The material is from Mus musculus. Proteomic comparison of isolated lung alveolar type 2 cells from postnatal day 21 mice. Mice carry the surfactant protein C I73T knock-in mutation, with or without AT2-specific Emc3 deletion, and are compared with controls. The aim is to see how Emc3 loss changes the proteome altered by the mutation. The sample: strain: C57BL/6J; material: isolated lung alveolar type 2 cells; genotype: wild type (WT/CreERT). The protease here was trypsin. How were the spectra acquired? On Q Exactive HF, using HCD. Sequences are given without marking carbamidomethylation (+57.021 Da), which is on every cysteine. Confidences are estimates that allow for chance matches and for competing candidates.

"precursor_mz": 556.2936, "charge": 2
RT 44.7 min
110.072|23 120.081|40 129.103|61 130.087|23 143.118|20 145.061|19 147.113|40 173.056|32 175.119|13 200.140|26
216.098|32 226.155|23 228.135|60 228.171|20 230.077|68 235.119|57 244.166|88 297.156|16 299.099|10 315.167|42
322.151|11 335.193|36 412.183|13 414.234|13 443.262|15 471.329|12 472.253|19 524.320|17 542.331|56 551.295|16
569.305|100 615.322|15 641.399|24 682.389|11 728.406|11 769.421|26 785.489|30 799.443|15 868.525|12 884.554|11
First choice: DGGLSIPHSTK
Certainty: confident, 99%
Monoisotopic mass: 1110.5669 Da
Intensity explained: 51%
Bond coverage: 8 of 10
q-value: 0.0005
Protein: Large ribosomal subunit protein uL18 (Rpl5, P47962)
Location: 168-178
Observed mass: 1110.573 Da
Termini: one end was not made by the enzyme
Order taken from the database: D1-G2, S9-T10
Annotated peaks:
- imm. H, 110.07
- y1-18, 129.10
- y1-17, 130.09
- a2, 145.06
- y1, 147.11
- b2, 173.06
- internal GGL, 228.14
- b3, 230.08
- internal GGLS, 315.17
- internal PHS, 322.15
- y3, 335.19
- b5-18, 412.18
- y4, 472.25
- y5-18, 551.30
- y5, 569.31
- y6, 682.39
- y7, 769.42